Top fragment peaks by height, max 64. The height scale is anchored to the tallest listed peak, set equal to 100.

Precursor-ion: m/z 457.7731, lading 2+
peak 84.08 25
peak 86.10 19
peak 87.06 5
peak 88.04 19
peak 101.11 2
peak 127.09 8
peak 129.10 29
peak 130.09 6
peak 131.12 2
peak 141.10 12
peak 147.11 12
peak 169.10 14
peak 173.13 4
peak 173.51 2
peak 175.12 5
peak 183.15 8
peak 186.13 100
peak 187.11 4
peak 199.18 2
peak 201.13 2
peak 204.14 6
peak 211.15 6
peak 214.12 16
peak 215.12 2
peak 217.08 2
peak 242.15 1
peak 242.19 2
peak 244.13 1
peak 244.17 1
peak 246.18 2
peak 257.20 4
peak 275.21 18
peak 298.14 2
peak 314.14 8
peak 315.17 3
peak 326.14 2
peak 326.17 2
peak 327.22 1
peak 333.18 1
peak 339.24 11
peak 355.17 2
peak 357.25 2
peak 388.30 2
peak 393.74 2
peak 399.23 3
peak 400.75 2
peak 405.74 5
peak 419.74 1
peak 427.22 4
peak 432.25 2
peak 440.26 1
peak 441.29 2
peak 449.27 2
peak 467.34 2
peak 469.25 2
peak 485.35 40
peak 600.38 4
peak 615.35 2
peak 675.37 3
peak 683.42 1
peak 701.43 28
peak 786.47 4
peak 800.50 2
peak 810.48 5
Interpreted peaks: 84.08 (K-NH3 immonium), 86.10 (L/I immonium), 87.06 (a1), 88.04 (D immonium), 101.11 (K immonium), 129.10 (y1-H2O), 130.09 (y1-NH3), 147.11 (y1), 173.13 (VT-CO internal), 183.15 (PI-CO internal), 186.13 (a2), 201.13 (VT internal), 211.15 (PI internal), 214.12 (b2), 217.08 (TD internal), 242.19 (IK internal), 257.20 (y2-H2O), 275.21 (y2), 298.14 (b3-NH3), 314.14 (TDP internal), 315.17 (b3), 326.17 (DPI internal), 339.24 (PIK internal), 388.30 (y3), 400.75 (y7²⁺), 427.22 (TDPI internal), 467.34 (y4-H2O), 485.35 (y4), 600.38 (y5), 683.42 (y6-H2O), 701.43 (y6), 800.50 (y7)
Leading candidate: NVTDPIKK
Assignment confidence: 99%
Other possibilities: -
Mods: none; Chemical formula: C40H71N11O13; Theoretical neutral mass: 913.5233 Da; Precursor mass error: +9.1 ppm; Cleavages seen: 7 of 7; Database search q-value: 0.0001; Organism: Saccharomyces cerevisiae; Precursor neutral mass: 913.532 Da

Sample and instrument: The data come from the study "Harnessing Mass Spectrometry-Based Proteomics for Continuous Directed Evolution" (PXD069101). Taxon: Saccharomyces cerevisiae. Recorded for this sample: method: nano C18 LC, Orbitrap Fusion DDA, label-free. For digestion, trypsin was used. Spectra were acquired by HCD fragmentation.